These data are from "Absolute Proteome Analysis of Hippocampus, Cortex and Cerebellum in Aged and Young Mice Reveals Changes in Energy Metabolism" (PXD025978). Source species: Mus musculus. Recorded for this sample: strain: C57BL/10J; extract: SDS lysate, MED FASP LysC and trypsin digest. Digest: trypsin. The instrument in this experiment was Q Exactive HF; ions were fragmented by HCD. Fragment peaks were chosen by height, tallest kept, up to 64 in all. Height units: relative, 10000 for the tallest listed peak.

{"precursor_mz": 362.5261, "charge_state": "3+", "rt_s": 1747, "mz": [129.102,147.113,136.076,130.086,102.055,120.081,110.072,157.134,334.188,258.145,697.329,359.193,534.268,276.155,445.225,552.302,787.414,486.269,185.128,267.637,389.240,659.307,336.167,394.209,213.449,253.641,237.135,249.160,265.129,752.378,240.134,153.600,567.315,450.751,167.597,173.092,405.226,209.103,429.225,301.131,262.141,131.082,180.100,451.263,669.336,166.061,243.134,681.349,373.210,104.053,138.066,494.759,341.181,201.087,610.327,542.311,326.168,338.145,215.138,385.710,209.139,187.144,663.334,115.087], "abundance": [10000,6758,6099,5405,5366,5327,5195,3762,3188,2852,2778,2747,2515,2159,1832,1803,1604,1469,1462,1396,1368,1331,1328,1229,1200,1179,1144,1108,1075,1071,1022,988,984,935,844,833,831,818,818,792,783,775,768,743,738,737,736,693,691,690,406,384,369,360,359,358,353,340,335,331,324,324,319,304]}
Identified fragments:
ion	m/z
immonium E	102.055
immonium H	110.072
y1-H2O	129.102
y1-NH3	130.086
immonium Y	136.076
y1	147.113
b3²⁺	167.597
internal AE-CO	173.092
internal AE	201.087
internal HA	209.103
internal VH-CO	209.139
internal LE-CO	215.138
internal VH	237.135
internal LE	243.134
y2-H2O	258.145
b5²⁺	267.637
y2	276.155
b3	334.188
internal HAE	338.145
y5²⁺	341.181
y3	389.240
b4	405.226
y7²⁺	445.225
y8²⁺	494.759
b5	534.268
y4	552.302
y5-H2O	663.334
a6	669.336
y5	681.349
b6	697.329
y6	752.378
Suggested sequence: PVHAEYLEK 0.99
PTMs: none; Error: +1.1 ppm; Residues whose order the peaks leave open: none